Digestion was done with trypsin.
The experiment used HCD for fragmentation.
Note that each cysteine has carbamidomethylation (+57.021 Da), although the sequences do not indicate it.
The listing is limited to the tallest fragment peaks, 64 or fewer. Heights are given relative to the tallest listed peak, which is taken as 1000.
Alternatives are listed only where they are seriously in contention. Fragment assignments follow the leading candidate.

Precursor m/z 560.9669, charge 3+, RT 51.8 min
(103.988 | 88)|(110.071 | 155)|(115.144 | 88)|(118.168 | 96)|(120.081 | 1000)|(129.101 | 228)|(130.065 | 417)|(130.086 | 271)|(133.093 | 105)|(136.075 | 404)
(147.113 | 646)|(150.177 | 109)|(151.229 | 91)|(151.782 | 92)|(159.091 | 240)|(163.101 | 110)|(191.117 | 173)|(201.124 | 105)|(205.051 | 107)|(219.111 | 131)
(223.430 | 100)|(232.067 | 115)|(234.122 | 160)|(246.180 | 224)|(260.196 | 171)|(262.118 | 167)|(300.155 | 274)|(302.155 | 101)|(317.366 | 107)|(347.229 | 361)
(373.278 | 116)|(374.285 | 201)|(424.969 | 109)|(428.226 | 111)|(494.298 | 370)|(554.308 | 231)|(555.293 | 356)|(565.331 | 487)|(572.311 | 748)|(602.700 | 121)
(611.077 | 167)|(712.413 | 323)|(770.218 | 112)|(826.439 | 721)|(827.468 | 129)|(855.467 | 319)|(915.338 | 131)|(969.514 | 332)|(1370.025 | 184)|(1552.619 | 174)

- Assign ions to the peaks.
  147.113 -> y1; 246.180 -> y2; 347.229 -> y3; 494.298 -> y4; 565.331 -> y5; 712.413 -> y6; 826.439 -> y7; 555.293 -> y9^2; 572.311 -> b5; 428.226 -> b7^2; 129.101 -> y1-18; 130.086 -> y1-17; 191.117 -> b3-17^2; 554.308 -> b5-18; 201.124 -> int TV; 219.111 -> int FA; 234.122 -> int NF-28; 262.118 -> int NF; 120.081 -> F immonium; 159.091 -> W immonium

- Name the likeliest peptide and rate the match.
  * QIRSSPWNFAFTVK | 0.99

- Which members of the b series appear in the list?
  b5 and b7.

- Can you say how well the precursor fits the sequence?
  +0.3 ppm, based on a calculated m/z of 560.9667.

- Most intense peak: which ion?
  m/z 120.081, ion F immonium, the immonium ion of phenylalanine.

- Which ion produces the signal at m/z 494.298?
  Assignment for m/z 494.298: y4, i.e. the last 4 residues (FTVK), charge 1+.